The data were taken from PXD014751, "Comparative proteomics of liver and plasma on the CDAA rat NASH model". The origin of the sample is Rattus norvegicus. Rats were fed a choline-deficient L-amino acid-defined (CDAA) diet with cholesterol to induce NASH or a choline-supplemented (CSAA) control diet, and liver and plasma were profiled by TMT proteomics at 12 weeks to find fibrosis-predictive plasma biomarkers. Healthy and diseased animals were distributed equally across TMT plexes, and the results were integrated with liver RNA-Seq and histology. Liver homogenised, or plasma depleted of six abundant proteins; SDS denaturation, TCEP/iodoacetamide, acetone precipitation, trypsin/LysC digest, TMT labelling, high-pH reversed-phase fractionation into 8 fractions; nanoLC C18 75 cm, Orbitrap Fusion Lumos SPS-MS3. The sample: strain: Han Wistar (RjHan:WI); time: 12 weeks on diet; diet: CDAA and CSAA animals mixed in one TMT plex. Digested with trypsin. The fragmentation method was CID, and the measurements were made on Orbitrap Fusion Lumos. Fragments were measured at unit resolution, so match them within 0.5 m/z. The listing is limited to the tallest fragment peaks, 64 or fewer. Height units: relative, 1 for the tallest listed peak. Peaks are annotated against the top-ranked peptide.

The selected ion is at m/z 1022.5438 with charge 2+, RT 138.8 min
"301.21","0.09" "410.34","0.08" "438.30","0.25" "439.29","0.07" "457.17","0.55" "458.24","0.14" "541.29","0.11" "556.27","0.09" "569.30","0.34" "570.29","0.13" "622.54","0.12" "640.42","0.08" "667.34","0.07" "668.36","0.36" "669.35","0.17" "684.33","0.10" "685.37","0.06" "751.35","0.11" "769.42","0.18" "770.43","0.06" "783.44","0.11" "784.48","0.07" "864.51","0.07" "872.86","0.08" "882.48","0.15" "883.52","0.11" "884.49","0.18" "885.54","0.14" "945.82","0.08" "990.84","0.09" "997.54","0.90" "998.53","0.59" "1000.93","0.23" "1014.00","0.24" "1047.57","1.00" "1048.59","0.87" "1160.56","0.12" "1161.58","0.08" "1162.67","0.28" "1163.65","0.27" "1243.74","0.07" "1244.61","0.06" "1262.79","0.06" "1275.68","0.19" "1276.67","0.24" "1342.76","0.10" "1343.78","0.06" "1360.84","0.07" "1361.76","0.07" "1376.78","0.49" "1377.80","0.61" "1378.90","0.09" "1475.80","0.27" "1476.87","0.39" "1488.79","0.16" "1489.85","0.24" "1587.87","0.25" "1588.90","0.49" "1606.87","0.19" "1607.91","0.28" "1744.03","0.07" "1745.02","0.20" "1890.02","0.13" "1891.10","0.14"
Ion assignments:
301.21  b1
410.34  a2
438.30  b2
457.17  y5
458.24  y5 isotope
541.29  a3
556.27  y6
569.30  b3
570.29  b3 isotope
640.42  a4
667.34  y7-NH3
668.36  b4
669.35  b4 isotope
684.33  y7
685.37  y7 isotope
751.35  b5-H2O
769.42  b5
770.43  b5 isotope
783.44  y8
784.48  y8 isotope
864.51  b6-H2O
882.48  b6
883.52  b6 isotope
884.49  y9
997.54  b7
998.53  b7 isotope
1047.57  y10
1160.56  b8
1161.58  b8 isotope
1162.67  y11
1243.74  b9-H2O
1275.68  y12
1342.76  b10-H2O
1343.78  b10-H2O isotope
1360.84  b10
1361.76  b10 isotope
1376.78  y13
1475.80  y14
1488.79  b11
1587.87  b12
1606.87  y15
1744.03  y16
Possible peptides: {"(+229.16)-AHMVTLDYTVQVPGAGR": "near certain, 99%"}
Molecular formula: C87[13C]4H147N24[15N]O26S; Calculated mass: 2043.0774 Da; Intensity explained: 63%; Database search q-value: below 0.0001; From protein: Glycine N-methyltransferase (Gnmt, P13255); Position in protein: 214-230; Organism: Rattus norvegicus; Measured neutral mass: 2043.073 Da; Residues whose order the peaks leave open: P13-R17